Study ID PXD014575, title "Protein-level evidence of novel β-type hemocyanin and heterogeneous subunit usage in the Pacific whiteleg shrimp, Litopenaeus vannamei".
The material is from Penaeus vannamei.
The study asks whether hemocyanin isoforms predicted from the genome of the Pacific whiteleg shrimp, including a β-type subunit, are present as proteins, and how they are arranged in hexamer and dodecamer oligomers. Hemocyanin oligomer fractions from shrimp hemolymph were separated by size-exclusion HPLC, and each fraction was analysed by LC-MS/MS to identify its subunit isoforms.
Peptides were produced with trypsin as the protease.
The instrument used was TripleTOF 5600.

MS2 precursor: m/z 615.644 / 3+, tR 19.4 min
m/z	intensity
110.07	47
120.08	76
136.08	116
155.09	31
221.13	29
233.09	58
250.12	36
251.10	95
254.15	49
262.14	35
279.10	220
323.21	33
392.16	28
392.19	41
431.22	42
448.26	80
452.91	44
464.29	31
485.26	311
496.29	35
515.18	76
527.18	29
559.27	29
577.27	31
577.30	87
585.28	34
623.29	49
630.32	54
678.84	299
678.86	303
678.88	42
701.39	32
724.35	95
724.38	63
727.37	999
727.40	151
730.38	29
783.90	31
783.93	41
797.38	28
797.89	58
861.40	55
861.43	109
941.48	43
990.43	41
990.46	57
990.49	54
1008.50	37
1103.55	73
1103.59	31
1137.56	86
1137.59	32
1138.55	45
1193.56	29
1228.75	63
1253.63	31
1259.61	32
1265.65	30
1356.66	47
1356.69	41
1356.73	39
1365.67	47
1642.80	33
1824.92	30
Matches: {"YDLPPGVLEHFETATR": "99%"}
Molecular formula: C84H125N21O26; Theoretical neutral mass: 1843.9105 Da; Bond coverage: 10 of 15
Fragment matches:
110.07	47	imm H
120.08	76	imm F
136.08	116	imm Y
155.09	31	?
221.13	29	?
233.09	58	?
250.12	36	?
251.10	95	a2
254.15	49	PGV internal
262.14	35	?
279.10	220	b2
323.21	33	?
392.16	28	?
392.19	41	b3
431.22	42	y7^2+
448.26	80	y4
452.91	44	?
464.29	31	?
485.26	311	y13^3+
496.29	35	?
515.18	76	?
527.18	29	?
559.27	29	?
577.27	31	?
577.30	87	y5
585.28	34	?
623.29	49	?
630.32	54	y11^2+
678.84	299	?
678.86	303	y12^2+
678.88	42	?
701.39	32	?
724.35	95	y6
724.38	63	b7-H2O
727.37	999	y13^2+
727.40	151	?
730.38	29	?
783.90	31	?
783.93	41	y14^2+
797.38	28	?
797.89	58	?
861.40	55	?
861.43	109	y7
941.48	43	?
990.43	41	?
990.46	57	y8
990.49	54	?
1008.50	37	?
1103.55	73	y9
1103.59	31	?
1137.56	86	?
1137.59	32	?
1138.55	45	?
1193.56	29	?
1228.75	63	?
1253.63	31	?
1259.61	32	?
1265.65	30	?
1356.66	47	?
1356.69	41	y12
1356.73	39	?
1365.67	47	?
1642.80	33	?
1824.92	30	?